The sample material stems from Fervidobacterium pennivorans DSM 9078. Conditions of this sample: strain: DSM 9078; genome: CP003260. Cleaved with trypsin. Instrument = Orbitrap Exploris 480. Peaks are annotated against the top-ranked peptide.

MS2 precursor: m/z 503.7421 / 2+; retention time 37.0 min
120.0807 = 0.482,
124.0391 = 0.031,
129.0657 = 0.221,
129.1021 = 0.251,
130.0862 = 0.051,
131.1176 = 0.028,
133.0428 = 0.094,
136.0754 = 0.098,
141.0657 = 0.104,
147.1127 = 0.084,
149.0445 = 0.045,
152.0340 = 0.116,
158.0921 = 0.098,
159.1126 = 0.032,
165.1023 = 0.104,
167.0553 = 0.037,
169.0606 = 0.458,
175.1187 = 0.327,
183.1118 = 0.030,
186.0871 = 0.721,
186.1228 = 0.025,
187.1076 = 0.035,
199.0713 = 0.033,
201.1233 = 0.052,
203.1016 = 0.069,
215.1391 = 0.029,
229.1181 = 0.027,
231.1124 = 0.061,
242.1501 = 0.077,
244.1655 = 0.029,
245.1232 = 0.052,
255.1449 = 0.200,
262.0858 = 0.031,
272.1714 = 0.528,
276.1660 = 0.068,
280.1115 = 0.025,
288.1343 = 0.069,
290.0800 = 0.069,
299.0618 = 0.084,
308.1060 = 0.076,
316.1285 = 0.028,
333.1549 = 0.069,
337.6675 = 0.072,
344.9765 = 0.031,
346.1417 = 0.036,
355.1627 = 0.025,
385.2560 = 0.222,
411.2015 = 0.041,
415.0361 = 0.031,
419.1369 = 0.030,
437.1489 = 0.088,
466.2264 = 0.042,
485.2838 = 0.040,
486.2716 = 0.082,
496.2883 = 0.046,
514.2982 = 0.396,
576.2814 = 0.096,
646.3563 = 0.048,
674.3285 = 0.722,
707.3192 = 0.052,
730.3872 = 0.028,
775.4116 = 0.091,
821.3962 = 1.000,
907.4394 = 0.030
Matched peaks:
ion	m/z
y1	175.1187
y2	272.1714
y3	385.2560
y4	514.2982
y5	674.3285
y5(2+)	337.6675
y6	821.3962
y6(2+)	411.2015
b2	186.0871
b3	333.1549
y2-NH3	255.1449
y4-H2O	496.2883
y7-H2O(2+)	466.2264
b2-NH3	169.0606
b3-NH3	316.1285
a2	158.0921
int C[Carbamidomethyl]E-CO	262.0858
int FC[Carbamidomethyl]-CO	280.1115
int C[Carbamidomethyl]E	290.0800
int FC[Carbamidomethyl]	308.1060
int FC[Carbamidomethyl]E-H2O	419.1369
int FC[Carbamidomethyl]E	437.1489
imm F	120.0807
imm C(cam)	133.0428
Hits:
1. GQFC[Carbamidomethyl]EIPR (99%)
Modified residues: carbamidomethylation on C4; Chemical formula: C43H67N13O13S; Mass error: -0.5 ppm; Intensity explained: 70%; Bond coverage: 6 of 7; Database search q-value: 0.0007; Taxon: Fervidobacterium pennivorans; Residues whose order the peaks leave open: G1-Q2